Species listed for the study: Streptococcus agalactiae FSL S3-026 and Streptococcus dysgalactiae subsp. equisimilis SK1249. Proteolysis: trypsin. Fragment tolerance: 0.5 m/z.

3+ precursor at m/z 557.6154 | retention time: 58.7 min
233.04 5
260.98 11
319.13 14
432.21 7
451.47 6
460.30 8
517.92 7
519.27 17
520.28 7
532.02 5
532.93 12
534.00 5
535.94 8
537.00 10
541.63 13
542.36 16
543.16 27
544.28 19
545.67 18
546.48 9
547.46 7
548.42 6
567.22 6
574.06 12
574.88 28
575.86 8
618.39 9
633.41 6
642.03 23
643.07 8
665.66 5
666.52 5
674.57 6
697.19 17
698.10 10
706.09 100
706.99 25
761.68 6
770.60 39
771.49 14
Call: MEQTFFMIKPDGVK
Chance of being right: 0.90
Calculated monoisotopic mass: 1669.8208 Da
Mass error: +2.1 ppm
Intensity explained: 34%
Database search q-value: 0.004
Observed mass: 1669.824 Da
Fragment matches: a2 (233.04) | b2 (260.98) | y9++ (517.92) | b10-H2O++ (618.39) | y11++ (642.03) | y12++ (706.09) | y13++ (770.60)